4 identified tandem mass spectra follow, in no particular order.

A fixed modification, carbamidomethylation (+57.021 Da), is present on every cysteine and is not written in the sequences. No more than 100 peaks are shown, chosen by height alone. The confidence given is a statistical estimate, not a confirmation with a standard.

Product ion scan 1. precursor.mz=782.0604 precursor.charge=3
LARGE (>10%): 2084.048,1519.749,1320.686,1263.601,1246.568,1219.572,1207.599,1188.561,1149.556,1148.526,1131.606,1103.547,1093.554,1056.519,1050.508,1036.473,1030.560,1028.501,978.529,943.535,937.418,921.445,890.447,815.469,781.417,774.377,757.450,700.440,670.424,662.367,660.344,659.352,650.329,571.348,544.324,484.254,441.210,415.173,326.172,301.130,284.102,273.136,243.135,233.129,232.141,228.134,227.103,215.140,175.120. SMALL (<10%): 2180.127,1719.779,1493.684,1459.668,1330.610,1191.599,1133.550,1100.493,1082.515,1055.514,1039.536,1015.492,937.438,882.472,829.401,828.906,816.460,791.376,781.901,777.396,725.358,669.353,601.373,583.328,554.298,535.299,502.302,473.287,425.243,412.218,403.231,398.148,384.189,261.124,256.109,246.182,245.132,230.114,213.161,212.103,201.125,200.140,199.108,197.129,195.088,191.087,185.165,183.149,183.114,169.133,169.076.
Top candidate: YPGGTVIHN(+0.98)CITSWSVPEVVK
Confidence in the match: 90%
Alternatives: -
Mods: deamidation on N9
Protein: Phosphomannomutase/phosphoglucomutase (algC, A0ABY3Z534)
Observed mass: 2343.159 Da
Ion assignments: a2 = 233.13, y2 = 246.18, b2 = 261.12, y5 = 571.35, y6 = 670.42, y7 = 757.45, y14^2 = 828.91, y14^2 iso1 = 829.40, y8 = 943.54, y9 = 1030.56, b10 = 1100.49, y10 = 1131.61, y13 = 1519.75, y19 = 2084.05

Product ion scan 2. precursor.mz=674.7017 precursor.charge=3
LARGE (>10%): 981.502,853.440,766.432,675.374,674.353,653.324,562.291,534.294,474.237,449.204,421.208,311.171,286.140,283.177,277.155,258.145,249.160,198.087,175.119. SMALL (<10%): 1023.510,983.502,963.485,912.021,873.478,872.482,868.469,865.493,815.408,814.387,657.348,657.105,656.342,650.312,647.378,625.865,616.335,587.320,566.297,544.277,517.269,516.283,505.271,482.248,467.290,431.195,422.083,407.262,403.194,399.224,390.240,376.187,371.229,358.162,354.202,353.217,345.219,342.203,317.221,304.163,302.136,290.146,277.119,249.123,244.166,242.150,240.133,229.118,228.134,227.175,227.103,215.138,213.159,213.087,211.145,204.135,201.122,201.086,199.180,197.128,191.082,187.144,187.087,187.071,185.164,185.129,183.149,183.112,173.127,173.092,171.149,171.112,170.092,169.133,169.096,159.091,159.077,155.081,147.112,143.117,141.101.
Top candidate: (+26.02)-NGIYIIDLLQSLSYIDR
Confidence in the match: 90%
Alternatives: -
Mods: an acetaldehyde adduct on the N-terminus
Protein: Small ribosomal subunit protein uS2 (rpsB, A0ABY3Z2H7)
Observed mass: 2021.083 Da
Ion assignments: a2 = 170.09, y1 = 175.12, b2 = 198.09, a3 = 283.18, y2 = 290.15, b3 = 311.17, int. IID = 342.20, int. IYI = 390.24, b4 = 474.24, y8-H2O^2 = 482.25, y4 = 566.30, b5 = 587.32, y5 = 653.32, y13-NH3^2 = 766.43, y7 = 853.44, y8-H2O = 963.49, y8 = 981.50

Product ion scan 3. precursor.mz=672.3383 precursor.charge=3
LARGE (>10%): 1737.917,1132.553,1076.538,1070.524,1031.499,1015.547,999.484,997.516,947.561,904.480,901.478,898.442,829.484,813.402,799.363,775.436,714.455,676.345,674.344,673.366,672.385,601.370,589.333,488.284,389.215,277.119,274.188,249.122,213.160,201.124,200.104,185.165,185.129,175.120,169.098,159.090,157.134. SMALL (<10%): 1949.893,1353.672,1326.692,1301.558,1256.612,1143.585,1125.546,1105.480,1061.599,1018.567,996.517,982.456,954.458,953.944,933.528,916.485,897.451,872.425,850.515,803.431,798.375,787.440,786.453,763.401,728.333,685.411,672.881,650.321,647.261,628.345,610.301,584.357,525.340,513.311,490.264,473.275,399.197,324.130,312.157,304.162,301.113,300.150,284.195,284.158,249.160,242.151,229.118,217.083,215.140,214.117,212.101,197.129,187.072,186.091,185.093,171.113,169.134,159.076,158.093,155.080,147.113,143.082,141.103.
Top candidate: AAGTSLN(+0.98)GQAQGEDILVDVR
Confidence in the match: 85%
Alternatives: -
Mods: deamidation on N7
Protein: D-lactate dehydrogenase (cytochrome) (SRIMR7_04535, A0ABY3YUR1)
Observed mass: 2013.993 Da
Ion assignments: b2 = 143.08, y1-NH3 = 158.09, y1 = 175.12, b3 = 200.10, y2 = 274.19, int. N(+0.98)GQ = 301.11, y3 = 389.22, y4 = 488.28, y5 = 601.37, y6 = 714.46, y7 = 829.48, b10 = 872.43, b11-H2O = 982.46, y9 = 1015.55, b14 = 1301.56

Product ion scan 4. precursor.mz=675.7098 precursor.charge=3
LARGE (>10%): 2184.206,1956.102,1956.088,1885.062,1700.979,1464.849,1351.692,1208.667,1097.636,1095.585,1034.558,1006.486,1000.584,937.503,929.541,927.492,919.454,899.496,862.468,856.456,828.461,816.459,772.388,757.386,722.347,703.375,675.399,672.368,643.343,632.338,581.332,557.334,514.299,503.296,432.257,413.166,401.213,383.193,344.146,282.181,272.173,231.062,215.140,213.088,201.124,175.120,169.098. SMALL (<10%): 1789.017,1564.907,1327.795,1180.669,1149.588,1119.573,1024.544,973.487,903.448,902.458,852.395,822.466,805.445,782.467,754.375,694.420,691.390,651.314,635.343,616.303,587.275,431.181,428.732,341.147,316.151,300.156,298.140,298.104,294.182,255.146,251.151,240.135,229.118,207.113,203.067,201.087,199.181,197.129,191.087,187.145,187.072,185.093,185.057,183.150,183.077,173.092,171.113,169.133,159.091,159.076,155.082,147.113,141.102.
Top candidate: RTAEELGVAPALLAEAGTVR via the M+1 peak
Confidence in the match: 99%
Alternatives: -
Mods: none
Protein: Isopentenyl-diphosphate Delta-isomerase (idi, A0ABY3YUG7)
Observed mass: 2024.108 Da (M+1 peak)
Ion assignments: y1 = 175.12, int. APA = 240.14, int. PAL = 282.18, int. ELG = 300.16, b8^2 = 428.73, int. TAEE = 431.18, y4 = 432.26, y5 = 503.30, b5 = 587.28, y6 = 632.34, y7 = 703.38, b7 = 757.39, y8 = 816.46, a8 = 828.46, b8 = 856.46, a9 = 899.50, b9 = 927.49, y9 = 929.54, y10 = 1000.58, b10 = 1024.54, b11 = 1095.59, y11 = 1097.64, a12 = 1180.67, b12 = 1208.67

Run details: The sample was sourced from Streptomyces rimosus subsp. rimosus. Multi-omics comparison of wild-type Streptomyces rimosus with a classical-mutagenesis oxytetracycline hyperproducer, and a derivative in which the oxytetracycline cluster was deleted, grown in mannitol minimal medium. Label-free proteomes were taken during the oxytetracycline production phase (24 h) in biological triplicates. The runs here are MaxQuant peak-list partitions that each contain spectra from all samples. Digestion protease: trypsin. Instrument for these spectra: Q Exactive HF. Where isotope peaks gave a fragment's charge, it was converted to its singly charged m/z.